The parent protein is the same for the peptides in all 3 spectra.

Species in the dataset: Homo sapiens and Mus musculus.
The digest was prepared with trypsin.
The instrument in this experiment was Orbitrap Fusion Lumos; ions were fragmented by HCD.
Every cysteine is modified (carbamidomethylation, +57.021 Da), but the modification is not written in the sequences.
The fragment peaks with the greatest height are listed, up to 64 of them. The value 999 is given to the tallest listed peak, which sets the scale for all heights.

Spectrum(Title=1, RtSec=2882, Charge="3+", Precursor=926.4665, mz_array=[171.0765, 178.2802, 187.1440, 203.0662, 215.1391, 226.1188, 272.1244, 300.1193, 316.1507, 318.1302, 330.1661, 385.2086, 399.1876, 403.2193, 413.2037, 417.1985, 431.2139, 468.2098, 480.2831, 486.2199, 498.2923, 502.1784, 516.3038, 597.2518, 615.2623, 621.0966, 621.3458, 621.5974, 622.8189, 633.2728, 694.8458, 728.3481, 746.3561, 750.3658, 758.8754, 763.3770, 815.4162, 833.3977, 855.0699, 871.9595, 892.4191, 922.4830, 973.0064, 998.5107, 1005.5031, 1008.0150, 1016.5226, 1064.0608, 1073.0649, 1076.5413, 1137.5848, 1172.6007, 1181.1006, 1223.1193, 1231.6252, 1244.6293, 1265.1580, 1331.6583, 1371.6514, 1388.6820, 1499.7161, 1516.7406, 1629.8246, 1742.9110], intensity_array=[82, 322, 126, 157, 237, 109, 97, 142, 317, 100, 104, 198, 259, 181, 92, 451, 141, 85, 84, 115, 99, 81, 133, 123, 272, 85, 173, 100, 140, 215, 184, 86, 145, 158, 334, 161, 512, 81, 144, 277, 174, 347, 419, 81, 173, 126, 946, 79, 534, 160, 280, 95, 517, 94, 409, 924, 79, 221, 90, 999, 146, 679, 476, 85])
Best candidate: SDITSELSTTIIQGSPAALEERAMEK (high, 99%)
Interpreted peaks: internal-IT-CO at 187.1440, b2 at 203.0662, internal-IT at 215.1391, internal-TSE-H2O at 300.1193, b3 at 316.1507, internal-TSE at 318.1302, internal-DIT at 330.1661, internal-AALE at 385.2086, b4-H2O at 399.1876, internal-LSTT at 403.2193, b4 at 417.1985, internal-ITSE at 431.2139, b5-H2O at 486.2199, b6-H2O at 615.2623, y11++ at 622.8189, b6 at 633.2728, y13++ at 694.8458, b7-H2O at 728.3481, b7 at 746.3561, y14-NH3++ at 750.3658, y14++ at 758.8754, y6 at 763.3770, y15++ at 815.4162, y16++ at 871.9595, y7 at 892.4191, y17++ at 922.4830, y18++ at 973.0064, y8 at 1005.5031, y19-NH3++ at 1008.0150, y19++ at 1016.5226, y20-H2O++ at 1064.0608, y20++ at 1073.0649, y9 at 1076.5413, y21++ at 1137.5848, y22++ at 1181.1006, y23-NH3++ at 1223.1193, y23++ at 1231.6252, y11 at 1244.6293, y12 at 1331.6583, y13-NH3 at 1371.6514, y13 at 1388.6820, y14-NH3 at 1499.7161, y14 at 1516.7406, y15 at 1629.8246, y16 at 1742.9110

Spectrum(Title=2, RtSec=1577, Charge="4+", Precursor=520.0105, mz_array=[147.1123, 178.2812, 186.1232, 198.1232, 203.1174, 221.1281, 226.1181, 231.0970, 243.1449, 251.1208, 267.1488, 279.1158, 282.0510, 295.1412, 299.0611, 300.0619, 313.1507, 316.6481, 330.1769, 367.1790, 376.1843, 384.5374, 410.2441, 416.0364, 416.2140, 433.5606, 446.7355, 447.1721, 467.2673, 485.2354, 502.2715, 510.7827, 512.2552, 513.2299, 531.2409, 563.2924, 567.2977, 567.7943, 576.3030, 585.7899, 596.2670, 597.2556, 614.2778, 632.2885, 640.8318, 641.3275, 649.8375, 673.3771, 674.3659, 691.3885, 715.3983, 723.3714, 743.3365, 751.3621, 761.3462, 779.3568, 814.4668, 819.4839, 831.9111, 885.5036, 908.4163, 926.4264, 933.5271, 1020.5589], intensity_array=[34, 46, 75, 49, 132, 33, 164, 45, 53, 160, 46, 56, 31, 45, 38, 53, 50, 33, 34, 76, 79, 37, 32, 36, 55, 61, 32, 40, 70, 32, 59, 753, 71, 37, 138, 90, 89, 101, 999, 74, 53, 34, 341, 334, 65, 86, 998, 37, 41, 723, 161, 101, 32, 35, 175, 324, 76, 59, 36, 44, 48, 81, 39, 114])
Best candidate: GKTEDTFFMSNKPQRYK (high, 99%)
Interpreted peaks: y1 at 147.1123, b2 at 186.1232, internal-PQ-CO at 198.1232, internal-PQ at 226.1181, internal-TE at 231.0970, internal-NK at 243.1449, internal-FM-CO at 251.1208, internal-FM at 279.1158, b6++ at 316.6481, internal-SNK at 330.1769, y9+++ at 384.5374, y6++ at 410.2441, b4 at 416.2140, y10+++ at 433.5606, internal-TEDT at 447.1721, y7++ at 467.2673, y8-NH3++ at 502.2715, y8++ at 510.7827, b5-H2O at 513.2299, b5 at 531.2409, y9-H2O++ at 567.2977, y9-NH3++ at 567.7943, y9++ at 576.3030, b6-H2O at 614.2778, b6 at 632.2885, y10-H2O++ at 640.8318, y10-NH3++ at 641.3275, y10++ at 649.8375, y5-NH3 at 674.3659, y5 at 691.3885, y11++ at 723.3714, a7 at 751.3621, b7-H2O at 761.3462, b7 at 779.3568, y6 at 819.4839, b8-H2O at 908.4163, b8 at 926.4264, y7 at 933.5271, y8 at 1020.5589

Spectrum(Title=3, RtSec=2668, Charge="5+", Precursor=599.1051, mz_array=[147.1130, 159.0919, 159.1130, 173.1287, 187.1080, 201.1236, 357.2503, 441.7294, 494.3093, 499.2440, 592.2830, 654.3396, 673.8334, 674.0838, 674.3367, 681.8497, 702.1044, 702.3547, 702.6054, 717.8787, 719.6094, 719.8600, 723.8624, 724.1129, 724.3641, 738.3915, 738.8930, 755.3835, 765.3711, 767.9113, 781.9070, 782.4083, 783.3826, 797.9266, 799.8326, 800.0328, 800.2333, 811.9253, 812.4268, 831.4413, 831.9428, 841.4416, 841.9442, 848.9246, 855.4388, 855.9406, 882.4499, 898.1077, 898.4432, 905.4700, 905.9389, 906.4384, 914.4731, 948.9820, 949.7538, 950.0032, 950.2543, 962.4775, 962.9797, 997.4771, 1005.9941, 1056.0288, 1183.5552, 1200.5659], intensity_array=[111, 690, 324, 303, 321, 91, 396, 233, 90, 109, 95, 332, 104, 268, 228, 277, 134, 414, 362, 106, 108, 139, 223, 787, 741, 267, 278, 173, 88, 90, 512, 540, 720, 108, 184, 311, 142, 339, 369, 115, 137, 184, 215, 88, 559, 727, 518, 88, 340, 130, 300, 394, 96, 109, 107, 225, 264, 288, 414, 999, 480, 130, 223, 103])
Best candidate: VSITFLPRGRGDYAQFWDVECHPLK (high, 99%)
Interpreted peaks: y1 at 147.1130, immonium W at 159.0919, a2 at 159.1130, b2 at 187.1080, y3 at 357.2503, y7++ at 441.7294, y4 at 494.3093, y8++ at 499.2440, y9++ at 592.2830, y5 at 654.3396, y12++ at 765.3711, y6 at 783.3826, b15++ at 831.4413, b15++ 13C at 831.9428, y7 at 882.4499, y22+++ at 898.1077, y8 at 997.4771, y9 at 1183.5552

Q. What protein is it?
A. Centrosomal protein of 192 kDa (CEP192, Q8TEP8, Homo sapiens).